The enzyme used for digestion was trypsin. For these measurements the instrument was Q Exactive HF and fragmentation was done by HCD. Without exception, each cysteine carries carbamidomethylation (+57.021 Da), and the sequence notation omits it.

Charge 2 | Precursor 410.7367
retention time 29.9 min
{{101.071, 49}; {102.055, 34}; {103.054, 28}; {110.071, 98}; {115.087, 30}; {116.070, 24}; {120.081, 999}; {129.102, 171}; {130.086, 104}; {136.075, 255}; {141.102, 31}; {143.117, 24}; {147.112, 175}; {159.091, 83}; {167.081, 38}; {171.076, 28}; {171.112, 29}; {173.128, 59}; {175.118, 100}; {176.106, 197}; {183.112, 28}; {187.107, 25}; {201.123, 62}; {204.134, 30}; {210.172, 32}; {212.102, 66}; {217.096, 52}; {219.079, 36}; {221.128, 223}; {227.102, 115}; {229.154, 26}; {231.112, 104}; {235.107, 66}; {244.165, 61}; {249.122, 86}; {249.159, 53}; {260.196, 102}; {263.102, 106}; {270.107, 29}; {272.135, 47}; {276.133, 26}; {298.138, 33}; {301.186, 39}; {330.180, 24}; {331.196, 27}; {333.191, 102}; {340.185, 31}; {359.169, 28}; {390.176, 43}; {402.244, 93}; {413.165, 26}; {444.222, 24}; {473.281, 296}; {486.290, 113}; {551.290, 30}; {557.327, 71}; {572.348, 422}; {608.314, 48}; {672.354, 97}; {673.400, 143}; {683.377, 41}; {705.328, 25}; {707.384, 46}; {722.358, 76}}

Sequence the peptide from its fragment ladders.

Taking the precursor at m/z 410.7367 with its charge of 2+, we get a neutral mass of 819.459 Da.

y ladder, read from the C-terminal end, beginning with water plus a proton (19.018):
y1 175.118: +156.100 = R
y3 402.244: +227.126 = possibly A + R, or L/I + N, or Q + V
y4 473.281: +71.037 = A
y5 572.348: +99.067 = V
y6 673.400: +101.052 = T
Subtracting the last y ion from MH+: 147.07 = F

Result: FTVA[gap 227.126]R, incomplete where a mass is shown.

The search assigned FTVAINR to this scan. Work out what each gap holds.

The gap of 227.126 is IN, calculated 227.127.
Peptide mass: 819.460 Da (calculated).

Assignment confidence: very strong, 98%
Fragment assignments: 120.081 imm. F | 143.117 int VA-CO | 171.112 int VA | 173.128 int TV-CO | 175.118 y1 | 183.112 int TV-H2O | 201.123 int TV | 221.128 a2 | 231.112 b2-H2O | 249.122 b2 | 272.135 y2-NH3 | 330.180 b3-H2O | 402.244 y3 | 473.281 y4 | 572.348 y5 | 673.400 y6